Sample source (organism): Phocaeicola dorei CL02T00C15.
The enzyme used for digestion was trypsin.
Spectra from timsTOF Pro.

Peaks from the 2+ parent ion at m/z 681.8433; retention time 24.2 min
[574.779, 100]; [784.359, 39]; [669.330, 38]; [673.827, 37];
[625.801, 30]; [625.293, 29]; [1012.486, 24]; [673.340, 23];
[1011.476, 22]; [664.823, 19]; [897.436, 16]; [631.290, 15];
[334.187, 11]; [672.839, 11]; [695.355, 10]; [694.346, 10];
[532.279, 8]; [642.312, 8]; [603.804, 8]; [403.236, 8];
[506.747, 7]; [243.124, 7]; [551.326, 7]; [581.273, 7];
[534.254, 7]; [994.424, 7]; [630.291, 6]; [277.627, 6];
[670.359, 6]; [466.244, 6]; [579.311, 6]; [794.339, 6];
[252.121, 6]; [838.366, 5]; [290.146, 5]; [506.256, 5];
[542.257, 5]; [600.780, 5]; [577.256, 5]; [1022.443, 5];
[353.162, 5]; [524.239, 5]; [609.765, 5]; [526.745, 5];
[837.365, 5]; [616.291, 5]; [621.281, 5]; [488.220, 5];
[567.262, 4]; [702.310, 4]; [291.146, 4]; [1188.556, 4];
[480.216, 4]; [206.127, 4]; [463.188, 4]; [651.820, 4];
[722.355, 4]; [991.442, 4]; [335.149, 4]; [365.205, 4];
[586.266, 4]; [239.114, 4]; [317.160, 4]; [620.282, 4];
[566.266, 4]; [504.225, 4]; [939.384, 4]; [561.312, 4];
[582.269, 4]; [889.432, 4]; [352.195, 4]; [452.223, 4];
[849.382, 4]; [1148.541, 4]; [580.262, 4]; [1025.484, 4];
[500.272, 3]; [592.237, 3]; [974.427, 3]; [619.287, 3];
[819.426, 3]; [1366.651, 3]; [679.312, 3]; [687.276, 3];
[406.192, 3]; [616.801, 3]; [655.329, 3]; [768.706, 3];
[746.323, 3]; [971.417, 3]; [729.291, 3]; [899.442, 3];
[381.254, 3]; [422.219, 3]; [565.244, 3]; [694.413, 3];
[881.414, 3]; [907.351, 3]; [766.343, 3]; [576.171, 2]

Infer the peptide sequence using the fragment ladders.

The precursor sits at m/z 681.8433 with charge 2+, so the neutral mass is 1361.672 Da.

With water plus a proton (19.018) as the starting point, the y ladder from the C-terminus reads:
y2 290.146: +271.128 = possibly D + R (order not shown)
y3 403.236: +113.090 = L/I
y4 532.279: +129.043 = E
y5 669.330: +137.051 = H
y6 784.359: +115.029 = D
y7 897.436: +113.077 = L/I
y8 1011.476: +114.040 = N
y9 1148.541: +137.065 = H
How far from the last y ion to MH+? 214.14 = possibly L/I + T (order not shown)

b series, reading in from the N-terminus, initial value a proton (1.007):
b ion 352.195: +351.188 = a stretch that the mass alone does not identify
b ion 466.244: +114.049 = N
b ion 694.346: +228.102 = possibly D + L/I, or E + V, or M + P, or N + N (order not shown)
b ion 1188.556: +494.210 = a stretch that the mass alone does not identify
How far from the last b ion to MH+ minus water? 156.11 = R

The complement of y 290.146 lies 115.02 from b 1188.556: D

That gives <214.14>HNLDHELDR; these steps do not settle the rest. Read L as L or I.

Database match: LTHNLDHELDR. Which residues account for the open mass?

LT weighs 214.132, for the gap of 214.14.
Calculated mass 1361.669 Da; observed 1361.672 Da.

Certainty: 99%
Marked peaks:
239.114 → internal TH
290.146 → y2
334.187 → b3-H2O
352.195 → b3
403.236 → y3
466.244 → b4
480.216 → internal HNLD
506.256 → y8++
532.279 → y4
561.312 → b5-H2O
566.266 → y9-NH3++
574.779 → y9++
586.266 → b10-NH3++
616.291 → y10-H2O++
625.293 → y10++
669.330 → y5
672.839 → parent-H2O++
673.340 → parent-NH3++
694.346 → b6
766.343 → y6-H2O
784.359 → y6
897.436 → y7
1011.476 → y8
1012.486 → y8 13C
1148.541 → y9
1188.556 → b10